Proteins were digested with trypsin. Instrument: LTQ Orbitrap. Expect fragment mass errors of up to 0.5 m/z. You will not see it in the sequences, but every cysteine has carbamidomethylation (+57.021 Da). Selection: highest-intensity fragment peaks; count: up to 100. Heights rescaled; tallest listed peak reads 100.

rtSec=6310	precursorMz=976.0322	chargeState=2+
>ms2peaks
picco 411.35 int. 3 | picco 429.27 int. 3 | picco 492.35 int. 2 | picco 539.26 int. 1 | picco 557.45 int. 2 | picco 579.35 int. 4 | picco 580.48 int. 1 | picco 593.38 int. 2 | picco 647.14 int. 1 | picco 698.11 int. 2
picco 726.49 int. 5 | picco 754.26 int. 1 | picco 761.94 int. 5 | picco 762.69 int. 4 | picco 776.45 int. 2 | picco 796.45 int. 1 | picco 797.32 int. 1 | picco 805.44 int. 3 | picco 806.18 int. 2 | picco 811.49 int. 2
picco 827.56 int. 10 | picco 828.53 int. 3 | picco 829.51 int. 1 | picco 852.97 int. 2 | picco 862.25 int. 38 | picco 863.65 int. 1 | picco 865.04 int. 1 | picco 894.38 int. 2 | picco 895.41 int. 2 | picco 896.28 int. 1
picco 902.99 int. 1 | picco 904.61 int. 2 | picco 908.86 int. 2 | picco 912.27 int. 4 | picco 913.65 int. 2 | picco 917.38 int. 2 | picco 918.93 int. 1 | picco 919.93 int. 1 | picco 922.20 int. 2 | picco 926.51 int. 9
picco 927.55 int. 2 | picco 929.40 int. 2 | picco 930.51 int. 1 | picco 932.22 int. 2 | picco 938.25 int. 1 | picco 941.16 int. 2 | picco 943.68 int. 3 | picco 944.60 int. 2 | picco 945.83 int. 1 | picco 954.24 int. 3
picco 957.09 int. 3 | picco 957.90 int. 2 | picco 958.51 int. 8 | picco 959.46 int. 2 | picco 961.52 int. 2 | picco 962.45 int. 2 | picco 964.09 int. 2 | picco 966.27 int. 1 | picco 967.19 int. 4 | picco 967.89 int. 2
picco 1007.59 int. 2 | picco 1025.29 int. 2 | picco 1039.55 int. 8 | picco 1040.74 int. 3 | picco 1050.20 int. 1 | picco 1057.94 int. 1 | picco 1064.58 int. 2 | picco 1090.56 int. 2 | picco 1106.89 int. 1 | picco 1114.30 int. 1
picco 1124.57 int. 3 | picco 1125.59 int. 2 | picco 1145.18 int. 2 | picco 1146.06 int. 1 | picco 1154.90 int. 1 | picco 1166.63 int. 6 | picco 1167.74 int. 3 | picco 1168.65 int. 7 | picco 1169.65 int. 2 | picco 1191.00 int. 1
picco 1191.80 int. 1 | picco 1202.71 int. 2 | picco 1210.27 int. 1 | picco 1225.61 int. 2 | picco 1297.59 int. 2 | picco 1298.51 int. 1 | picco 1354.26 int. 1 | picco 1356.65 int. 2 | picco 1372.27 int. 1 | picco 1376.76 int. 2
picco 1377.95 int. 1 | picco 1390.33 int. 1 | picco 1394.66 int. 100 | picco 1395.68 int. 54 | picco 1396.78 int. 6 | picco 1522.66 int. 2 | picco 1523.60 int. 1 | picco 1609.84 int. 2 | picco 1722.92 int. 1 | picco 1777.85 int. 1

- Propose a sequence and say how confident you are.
  LDISKPEEIVTFSGFLR
Estimated probability: 99%
Other contenders: -

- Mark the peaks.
  411.35 → b4-18
429.27 → b4
557.45 → b5
579.35 → y5
580.48 → y5 13C
698.11 → y12^2+
726.49 → y6
761.94 → y13^2+
805.44 → y14^2+
827.56 → y7
828.53 → y7 13C
862.25 → y15^2+
926.51 → y8
927.55 → y8 13C
967.19 → parent-18^2+
1039.55 → y9
1040.74 → y9 13C
1124.57 → b10
1125.59 → b10 13C
1168.65 → y10
1169.65 → y10 13C
1376.76 → y12-18
1377.95 → y12-18 13C
1394.66 → y12
1395.68 → y12 13C

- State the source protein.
  NADPH-dependent 1-acyldihydroxyacetone phosphate reductase (AYR1, P40471), residues 63 to 79.

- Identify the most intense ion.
  The ion observed at m/z 1394.66 is y12. It represents the last 12 residues (PEEIVTFSGFLR), charge 1+.

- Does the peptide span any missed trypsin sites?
  None present.

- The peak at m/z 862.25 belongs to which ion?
  The peak at m/z 862.25 is y15^2+: the last 15 residues (ISKPEEIVTFSGFLR), charge 2+.